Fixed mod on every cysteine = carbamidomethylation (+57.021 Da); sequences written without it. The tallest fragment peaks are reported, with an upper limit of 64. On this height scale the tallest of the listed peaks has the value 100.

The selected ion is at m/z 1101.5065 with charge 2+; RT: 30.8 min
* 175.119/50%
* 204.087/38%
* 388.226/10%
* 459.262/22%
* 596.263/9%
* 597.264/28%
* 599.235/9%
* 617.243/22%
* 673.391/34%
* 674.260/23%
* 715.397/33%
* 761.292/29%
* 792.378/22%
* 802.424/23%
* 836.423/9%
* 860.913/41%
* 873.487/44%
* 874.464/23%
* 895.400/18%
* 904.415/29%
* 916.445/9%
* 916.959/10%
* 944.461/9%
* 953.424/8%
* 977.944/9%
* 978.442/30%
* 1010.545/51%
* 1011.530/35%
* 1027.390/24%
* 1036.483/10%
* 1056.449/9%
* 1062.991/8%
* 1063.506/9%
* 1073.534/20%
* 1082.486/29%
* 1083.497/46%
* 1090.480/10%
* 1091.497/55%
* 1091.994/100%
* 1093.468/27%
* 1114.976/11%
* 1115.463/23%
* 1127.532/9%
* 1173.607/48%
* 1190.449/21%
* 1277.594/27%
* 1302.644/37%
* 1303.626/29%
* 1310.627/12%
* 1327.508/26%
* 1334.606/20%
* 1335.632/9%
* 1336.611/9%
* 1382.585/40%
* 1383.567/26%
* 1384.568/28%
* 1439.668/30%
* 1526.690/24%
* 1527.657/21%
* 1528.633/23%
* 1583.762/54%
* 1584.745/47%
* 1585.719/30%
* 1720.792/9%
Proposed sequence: MNFSHGSHEYHAETIANVR as its M+2 isotope
Assignment confidence: very high, 99%
Next best: none
Modifications: none; Calculated monoisotopic mass: 2198.9916 Da; Bond coverage: 15 of 18; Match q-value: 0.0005; Stretches of unproven order: M1-N2, T14-I15, N17-V18
Annotated peaks: 1091.994 (parent-NH3++) | 1091.497 (parent-H2O++) | 1583.762 (y14+) | 1010.545 (y9+) | 175.119 (y1+) | 1173.607 (y10+) | 873.487 (y8+) | 860.913 (y15++) | 1302.644 (y11+) | 673.391 (y6+) | 1439.668 (y12+) | 978.442 (y17++ isotope) | 761.292 (b7+) | 904.415 (y16++) | 1327.508 (b11+) | 1027.390 (b9+) | 1526.690 (y13+) | 802.424 (y7+) | 674.260 (b6+) | 459.262 (y4+) | 617.243 (b5+) | 792.378 (y14++) | 1190.449 (b10+) | 895.400 (y16-H2O++) | 388.226 (y3+) | 599.235 (b5-H2O+) | 1720.792 (y15+) | 977.944 (y17++)

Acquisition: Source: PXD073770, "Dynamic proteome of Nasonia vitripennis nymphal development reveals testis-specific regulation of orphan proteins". This one is from Nasonia vitripennis. The sample was digested using trypsin. These spectra were measured on Q Exactive HF.